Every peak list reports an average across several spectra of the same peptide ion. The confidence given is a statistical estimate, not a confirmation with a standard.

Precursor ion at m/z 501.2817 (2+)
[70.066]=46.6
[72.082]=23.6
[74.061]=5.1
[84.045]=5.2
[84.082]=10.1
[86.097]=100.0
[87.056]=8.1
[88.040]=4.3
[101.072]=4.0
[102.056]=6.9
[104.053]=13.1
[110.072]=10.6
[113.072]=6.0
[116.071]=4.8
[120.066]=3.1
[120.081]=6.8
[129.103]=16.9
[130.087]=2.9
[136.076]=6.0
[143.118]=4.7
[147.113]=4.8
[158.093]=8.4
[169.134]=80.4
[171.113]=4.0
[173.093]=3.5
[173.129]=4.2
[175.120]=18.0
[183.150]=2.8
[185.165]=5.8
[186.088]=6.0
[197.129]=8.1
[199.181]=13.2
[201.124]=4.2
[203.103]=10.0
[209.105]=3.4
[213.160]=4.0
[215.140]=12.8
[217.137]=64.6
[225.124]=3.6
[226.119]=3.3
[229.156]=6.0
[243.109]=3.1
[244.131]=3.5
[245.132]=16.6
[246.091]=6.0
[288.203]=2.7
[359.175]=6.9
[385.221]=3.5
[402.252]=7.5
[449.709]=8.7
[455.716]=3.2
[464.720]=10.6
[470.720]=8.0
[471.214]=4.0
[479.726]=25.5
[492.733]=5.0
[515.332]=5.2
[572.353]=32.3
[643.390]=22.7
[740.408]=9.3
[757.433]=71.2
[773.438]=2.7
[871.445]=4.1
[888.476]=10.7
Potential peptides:
1. LMNAGINIR (prob. 99%)
Modifications: none
Chemical formula: C42H76N14O12S
Intensity explained: 51%
Bond coverage: 7 of 8
Fragment matches: 86.097 -> immonium L/I; 87.056 -> immonium N; 104.053 -> immonium M; 143.118 -> internal-GI-28; 158.093 -> y1-17; 171.113 -> internal-GI; 175.120 -> y1; 186.088 -> internal-NA; 217.137 -> a2; 243.109 -> internal-NAG; 245.132 -> b2; 246.091 -> internal-MN; 288.203 -> y2; 359.175 -> b3; 385.221 -> y3-17; 515.332 -> y4; 572.353 -> y5; 643.390 -> y6; 740.408 -> y7-17; 757.433 -> y7; 871.445 -> y8-17; 888.476 -> y8

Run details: Sample origin: Escherichia coli. The technique used to fragment the peptides was HCD.